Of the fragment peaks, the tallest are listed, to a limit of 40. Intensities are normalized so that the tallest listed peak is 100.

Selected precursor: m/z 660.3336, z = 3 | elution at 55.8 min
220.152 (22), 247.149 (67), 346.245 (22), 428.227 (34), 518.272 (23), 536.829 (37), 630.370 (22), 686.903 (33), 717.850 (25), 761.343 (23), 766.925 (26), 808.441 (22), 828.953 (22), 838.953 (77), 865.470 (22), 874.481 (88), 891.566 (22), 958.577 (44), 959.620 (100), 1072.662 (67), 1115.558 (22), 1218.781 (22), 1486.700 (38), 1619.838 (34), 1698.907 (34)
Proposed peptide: C[+57.0215]AAGSC[+57.0215]IPSAIVSFAVGRR (confidence 0.90)
Mods: carbamidomethylation on C1 and carbamidomethylation on C6; Monoisotopic mass: 1977.9877 Da; Source protein: Membrane protein MLC1 (Mlc1, Q8VHK5); Organism: Mus musculus
Explained peaks:
220.152 22 unknown
247.149 67 unknown
346.245 22 unknown
428.227 34 unknown
518.272 23 unknown
536.829 37 unknown
630.370 22 y12 2+
686.903 33 y13 2+
717.850 25 unknown
761.343 23 unknown
766.925 26 y14 2+
808.441 22 unknown
828.953 22 unknown
838.953 77 y16 2+
865.470 22 y17-H2O 2+
874.481 88 y17 2+
891.566 22 unknown
958.577 44 unknown
959.620 100 unknown
1072.662 67 unknown
1115.558 22 unknown
1218.781 22 unknown
1486.700 38 unknown
1619.838 34 y15
1698.907 34 unknown

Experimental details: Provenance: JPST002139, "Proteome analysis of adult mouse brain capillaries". Origin (species): Mus musculus. Experimental condition: time: adult. The sample was digested using trypsin. These spectra were measured on TripleTOF 5600.